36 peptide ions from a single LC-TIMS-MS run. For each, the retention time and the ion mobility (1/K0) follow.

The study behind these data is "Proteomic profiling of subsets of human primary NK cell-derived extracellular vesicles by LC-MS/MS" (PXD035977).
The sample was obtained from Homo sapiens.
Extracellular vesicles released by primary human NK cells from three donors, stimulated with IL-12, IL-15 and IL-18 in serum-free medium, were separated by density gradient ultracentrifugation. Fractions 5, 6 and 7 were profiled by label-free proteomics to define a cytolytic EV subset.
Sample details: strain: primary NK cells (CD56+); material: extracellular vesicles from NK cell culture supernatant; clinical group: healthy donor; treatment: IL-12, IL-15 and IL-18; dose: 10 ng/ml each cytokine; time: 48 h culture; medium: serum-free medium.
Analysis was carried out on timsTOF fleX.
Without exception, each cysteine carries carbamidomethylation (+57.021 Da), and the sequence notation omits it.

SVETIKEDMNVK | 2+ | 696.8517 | 14.1 min | 1.020
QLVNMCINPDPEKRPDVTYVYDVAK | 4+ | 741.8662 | 33.1 min | 0.984
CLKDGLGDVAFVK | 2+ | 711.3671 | 18.9 min | 1.034
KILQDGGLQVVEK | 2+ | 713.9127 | 18.3 min | 1.010
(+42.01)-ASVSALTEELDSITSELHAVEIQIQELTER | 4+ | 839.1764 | 65.7 min | 1.050
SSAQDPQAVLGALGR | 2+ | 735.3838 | 29.2 min | 1.025
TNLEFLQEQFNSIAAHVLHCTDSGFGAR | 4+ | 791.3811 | 56.1 min | 1.001
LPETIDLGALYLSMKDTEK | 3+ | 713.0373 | 45.7 min | 1.003
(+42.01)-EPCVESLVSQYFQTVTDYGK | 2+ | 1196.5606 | 62.5 min | 1.277
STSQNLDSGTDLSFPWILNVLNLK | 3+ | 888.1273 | 63.6 min | 1.120
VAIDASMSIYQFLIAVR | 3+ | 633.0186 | 59.8 min | 0.880
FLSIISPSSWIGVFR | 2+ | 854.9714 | 59.6 min | 1.094
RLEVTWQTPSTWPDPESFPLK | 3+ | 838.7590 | 45.2 min | 0.971
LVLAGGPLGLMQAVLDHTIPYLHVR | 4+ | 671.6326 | 63.3 min | 0.929
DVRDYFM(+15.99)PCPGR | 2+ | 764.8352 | 22.7 min | 1.011
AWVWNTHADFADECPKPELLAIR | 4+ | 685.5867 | 39.7 min | 0.988
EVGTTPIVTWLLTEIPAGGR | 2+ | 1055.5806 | 60.6 min | 1.208
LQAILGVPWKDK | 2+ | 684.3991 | 29.0 min | 1.053
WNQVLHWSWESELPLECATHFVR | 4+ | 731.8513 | 48.2 min | 0.969
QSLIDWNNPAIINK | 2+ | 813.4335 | 36.1 min | 1.076
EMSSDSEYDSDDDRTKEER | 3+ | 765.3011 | 8.3 min | 0.998
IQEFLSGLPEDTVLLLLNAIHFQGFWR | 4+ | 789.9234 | 65.4 min | 1.008
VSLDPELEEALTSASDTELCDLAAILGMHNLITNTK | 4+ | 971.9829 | 65.2 min | 1.178
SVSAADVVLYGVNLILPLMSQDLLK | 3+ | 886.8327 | 65.6 min | 1.174
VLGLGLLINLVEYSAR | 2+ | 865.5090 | 63.6 min | 1.159
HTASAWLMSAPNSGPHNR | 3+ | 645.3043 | 14.3 min | 0.945
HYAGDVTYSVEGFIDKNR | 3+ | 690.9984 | 27.4 min | 1.007
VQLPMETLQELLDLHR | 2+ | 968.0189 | 54.8 min | 1.234
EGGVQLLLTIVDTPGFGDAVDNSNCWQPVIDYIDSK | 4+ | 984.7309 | 64.8 min | 1.127
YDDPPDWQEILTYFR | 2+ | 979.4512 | 57.8 min | 1.164
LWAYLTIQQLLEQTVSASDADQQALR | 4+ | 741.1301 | 62.7 min | 0.972
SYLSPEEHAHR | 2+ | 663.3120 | 8.1 min | 0.954
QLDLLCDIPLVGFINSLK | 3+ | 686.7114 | 65.2 min | 0.970
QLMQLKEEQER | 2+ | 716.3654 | 11.7 min | 1.034
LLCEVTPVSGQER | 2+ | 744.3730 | 19.7 min | 1.009
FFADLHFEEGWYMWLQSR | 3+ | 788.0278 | 56.5 min | 1.027